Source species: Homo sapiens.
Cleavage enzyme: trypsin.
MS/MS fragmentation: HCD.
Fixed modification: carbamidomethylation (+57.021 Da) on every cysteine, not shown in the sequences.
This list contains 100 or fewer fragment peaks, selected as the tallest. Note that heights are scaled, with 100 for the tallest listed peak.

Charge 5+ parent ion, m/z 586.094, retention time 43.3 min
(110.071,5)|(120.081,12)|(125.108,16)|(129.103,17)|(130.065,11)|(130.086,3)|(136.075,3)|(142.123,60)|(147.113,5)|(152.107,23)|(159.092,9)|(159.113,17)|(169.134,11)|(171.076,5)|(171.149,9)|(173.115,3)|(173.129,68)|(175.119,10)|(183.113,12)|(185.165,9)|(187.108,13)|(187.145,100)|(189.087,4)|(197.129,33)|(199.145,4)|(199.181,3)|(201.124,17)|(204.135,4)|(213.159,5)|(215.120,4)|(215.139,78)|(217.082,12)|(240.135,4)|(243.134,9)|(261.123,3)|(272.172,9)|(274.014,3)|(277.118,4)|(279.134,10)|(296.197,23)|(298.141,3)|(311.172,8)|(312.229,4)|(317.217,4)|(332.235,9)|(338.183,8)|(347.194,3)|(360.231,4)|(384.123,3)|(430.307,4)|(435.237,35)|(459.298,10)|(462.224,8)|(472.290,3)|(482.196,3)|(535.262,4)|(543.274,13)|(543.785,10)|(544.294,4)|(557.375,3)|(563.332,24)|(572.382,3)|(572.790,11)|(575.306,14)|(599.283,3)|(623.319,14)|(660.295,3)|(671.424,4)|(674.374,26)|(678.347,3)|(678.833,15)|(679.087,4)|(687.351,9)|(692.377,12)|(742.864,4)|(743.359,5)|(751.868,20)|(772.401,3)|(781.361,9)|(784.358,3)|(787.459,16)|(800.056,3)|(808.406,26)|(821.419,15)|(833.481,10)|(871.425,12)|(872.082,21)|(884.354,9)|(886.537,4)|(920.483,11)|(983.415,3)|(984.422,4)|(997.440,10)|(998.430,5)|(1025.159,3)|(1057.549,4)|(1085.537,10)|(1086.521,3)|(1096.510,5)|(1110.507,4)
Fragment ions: 175.12 -> y1 +R, 338.18 -> y2 +Y, 435.24 -> y3 +P, 563.33 -> y4 +K, 692.38 -> y5 +E, 821.42 -> y6 +E, 920.48 -> y7 +V, 1057.55 -> y8 +H, 572.79 -> y9^2+ +S, 623.32 -> y10^2+ +T, 687.35 -> y11^2+ +Q, 751.87 -> y12^2+ +E, 808.41 -> y13^2+ +L, 871.43 -> y21^3+, 215.14 -> b2 +LT, 599.28 -> b10^2+, 674.37 -> y5-H2O, 678.35 -> y11-H2O^2+, 678.83 -> y11-NH3^2+, 742.86 -> y12-H2O^2+, 743.36 -> y12-NH3^2+, 197.13 -> b2-H2O, 296.20 -> b3-H2O, 187.15 -> a2, 159.11 -> int(VS-CO), 171.08 -> int(TS-H2O), 173.13 -> int(TV-CO), 183.11 -> int(TV-H2O), 187.11 -> int(VS), 189.09 -> int(TS), 201.12 -> int(TV), 217.08 -> int(SE), 243.13 -> int(LE), 261.12 -> int(PY), 110.07 -> imm H, 136.08 -> imm Y, 159.09 -> imm W
Peptide matches:
1) LTVSESEHQWLLEQTSHVEEKPYR at M+1 - 90%
PTMs: none | Molecular formula: C129H197N35O43 | Cleavages seen: 16 of 23 | Source protein: Alpha/beta-tubulin-N-acetyltransferase 9 (NAT9, Q9BTE0) | Protein positions: 177-200 | Taxon: Homo sapiens | Measured neutral mass: 2925.434 Da (M+1 peak)